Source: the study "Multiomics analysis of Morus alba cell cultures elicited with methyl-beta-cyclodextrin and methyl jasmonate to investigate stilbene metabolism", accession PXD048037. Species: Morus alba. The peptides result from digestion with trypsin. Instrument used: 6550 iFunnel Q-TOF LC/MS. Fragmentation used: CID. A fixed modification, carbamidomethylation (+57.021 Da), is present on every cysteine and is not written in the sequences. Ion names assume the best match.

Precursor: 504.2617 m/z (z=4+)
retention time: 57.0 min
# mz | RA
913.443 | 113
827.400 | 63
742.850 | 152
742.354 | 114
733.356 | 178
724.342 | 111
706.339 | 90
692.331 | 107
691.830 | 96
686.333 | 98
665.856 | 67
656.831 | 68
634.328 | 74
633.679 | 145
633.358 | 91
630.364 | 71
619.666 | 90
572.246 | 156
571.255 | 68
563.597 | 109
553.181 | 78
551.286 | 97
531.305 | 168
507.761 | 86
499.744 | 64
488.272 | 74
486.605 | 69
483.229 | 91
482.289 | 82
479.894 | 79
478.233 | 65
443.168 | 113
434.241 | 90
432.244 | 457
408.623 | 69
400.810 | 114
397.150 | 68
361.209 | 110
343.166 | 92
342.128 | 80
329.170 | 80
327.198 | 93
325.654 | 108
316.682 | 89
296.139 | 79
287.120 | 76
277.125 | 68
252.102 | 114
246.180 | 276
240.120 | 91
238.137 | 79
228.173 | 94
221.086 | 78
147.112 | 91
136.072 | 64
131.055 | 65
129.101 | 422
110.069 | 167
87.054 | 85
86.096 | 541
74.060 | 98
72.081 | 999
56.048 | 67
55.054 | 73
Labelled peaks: immonium V 72.081, y1(2+) 74.060, immonium L/I 86.096, immonium H 110.069, y1-H2O 129.101, y1 147.112, y2 246.180, b3 296.139, y6(2+) 316.682, int PED 342.128, b6(2+) 343.166, y3 361.209, y4 432.244, y9-H2O(2+) 478.233, y5 531.305, y10(2+) 551.286, b5 572.246, b11(2+) 634.328, y12-NH3(2+) 656.831, b12(2+) 691.830, b12(2+) 13C 692.331, b13-H2O(2+) 733.356, b13(2+) 742.354, b13(2+) 13C 742.850, b15(2+) 827.400, b8 913.443
Proposed peptides:
- GTHFEIEVKPEDTVADVK (confidence 99%)
Modifications: none
Chemical formula: C89H140N22O31
Calculated mass: 2013.0055 Da
Backbone bonds with an ion: 11 of 17
Precursor neutral mass: 2013.018 Da